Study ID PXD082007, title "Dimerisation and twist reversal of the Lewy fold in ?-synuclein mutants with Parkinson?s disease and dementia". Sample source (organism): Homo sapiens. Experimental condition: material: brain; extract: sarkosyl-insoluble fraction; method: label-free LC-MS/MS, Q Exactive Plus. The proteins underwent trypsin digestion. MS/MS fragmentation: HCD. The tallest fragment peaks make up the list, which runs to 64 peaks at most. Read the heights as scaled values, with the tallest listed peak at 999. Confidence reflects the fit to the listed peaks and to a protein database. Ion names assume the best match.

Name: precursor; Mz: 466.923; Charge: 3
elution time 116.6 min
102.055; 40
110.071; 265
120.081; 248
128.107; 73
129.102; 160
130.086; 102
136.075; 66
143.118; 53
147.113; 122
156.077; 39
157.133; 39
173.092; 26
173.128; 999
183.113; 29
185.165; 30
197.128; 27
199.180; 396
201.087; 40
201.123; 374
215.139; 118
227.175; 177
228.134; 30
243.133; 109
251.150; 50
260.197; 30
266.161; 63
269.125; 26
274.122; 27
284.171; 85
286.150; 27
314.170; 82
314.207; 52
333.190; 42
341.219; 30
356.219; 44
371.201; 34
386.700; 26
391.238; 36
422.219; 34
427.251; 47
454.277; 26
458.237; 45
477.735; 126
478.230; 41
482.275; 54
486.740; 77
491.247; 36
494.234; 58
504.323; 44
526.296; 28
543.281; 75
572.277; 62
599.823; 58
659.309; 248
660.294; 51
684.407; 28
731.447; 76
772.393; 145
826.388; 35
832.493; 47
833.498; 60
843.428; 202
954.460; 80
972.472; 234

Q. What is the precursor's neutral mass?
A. Using (m/z − 1.00728) × 3, the mass is 1397.747 Da.

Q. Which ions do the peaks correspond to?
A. 147.113 y1 | 284.171 y2 | 371.201 y3 | 458.237 y4 | 572.277 y5 | 659.309 y6 | 772.393 y7 | 386.700 y7++ | 843.428 y8 | 422.219 y8++ | 972.472 y9 | 486.740 y9++ | 543.281 y10++ | 599.823 y11++ | 201.123 b2 | 314.207 b3 | 129.102 y1-H2O | 130.086 y1-NH3 | 266.161 y2-H2O | 954.460 y9-H2O | 477.735 y9-H2O++ | 478.230 y9-NH3++ | 183.113 b2-H2O | 173.128 a2 | 173.092 EA-CO internal | 199.180 LL-CO internal | 201.087 EA internal | 215.139 IE-CO internal | 227.175 LL internal | 243.133 IE internal | 314.170 IEA internal | 356.219 LIE internal | 427.251 LIEA internal | 102.055 imm(E) | 110.071 imm(H)

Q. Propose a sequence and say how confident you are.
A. SLLIEALSNSSHK
ID confidence: 0.99
Could also be: none close

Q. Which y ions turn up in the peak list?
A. y1, y2, y3, y4, y5, y6, y7, y8, y9, y10 and y11.

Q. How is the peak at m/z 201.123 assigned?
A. Assignment for m/z 201.123: b2, i.e. the first 2 residues (SL), charge 1+.

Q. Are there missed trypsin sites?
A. It has none.

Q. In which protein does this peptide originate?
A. Translational activator of cytochrome c oxidase 1 (TACO1, Q9BSH4), residues 147 to 159.